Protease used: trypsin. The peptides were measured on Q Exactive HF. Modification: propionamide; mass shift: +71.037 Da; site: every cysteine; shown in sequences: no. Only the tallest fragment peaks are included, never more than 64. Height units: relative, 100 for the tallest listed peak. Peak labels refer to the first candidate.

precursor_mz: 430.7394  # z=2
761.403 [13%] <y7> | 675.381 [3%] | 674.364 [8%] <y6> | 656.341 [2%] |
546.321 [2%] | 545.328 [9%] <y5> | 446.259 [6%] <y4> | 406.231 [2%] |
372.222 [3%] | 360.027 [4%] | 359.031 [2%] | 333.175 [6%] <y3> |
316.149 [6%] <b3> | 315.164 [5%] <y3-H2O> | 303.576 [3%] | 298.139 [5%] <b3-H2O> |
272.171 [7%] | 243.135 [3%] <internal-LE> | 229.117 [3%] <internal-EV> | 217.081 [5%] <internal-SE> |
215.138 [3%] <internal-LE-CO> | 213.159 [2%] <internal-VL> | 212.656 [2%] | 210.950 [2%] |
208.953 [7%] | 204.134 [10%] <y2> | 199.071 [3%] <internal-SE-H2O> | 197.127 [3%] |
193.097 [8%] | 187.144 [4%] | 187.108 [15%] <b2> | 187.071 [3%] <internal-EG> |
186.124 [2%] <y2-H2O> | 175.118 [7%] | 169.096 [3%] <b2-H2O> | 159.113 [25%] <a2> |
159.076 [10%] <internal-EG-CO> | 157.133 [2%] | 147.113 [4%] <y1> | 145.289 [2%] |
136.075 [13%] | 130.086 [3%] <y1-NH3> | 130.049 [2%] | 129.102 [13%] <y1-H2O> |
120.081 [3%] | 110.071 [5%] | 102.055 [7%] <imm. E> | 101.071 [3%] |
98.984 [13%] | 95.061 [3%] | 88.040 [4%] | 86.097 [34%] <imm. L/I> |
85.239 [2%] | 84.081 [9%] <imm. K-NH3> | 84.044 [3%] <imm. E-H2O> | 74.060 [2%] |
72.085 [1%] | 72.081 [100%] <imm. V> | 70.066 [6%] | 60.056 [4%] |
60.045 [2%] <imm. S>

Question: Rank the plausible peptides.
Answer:
1) VSEVLEGK (confidence 99%)

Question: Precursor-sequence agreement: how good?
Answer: Theory gives m/z 430.7398; the error is then -1.0 ppm.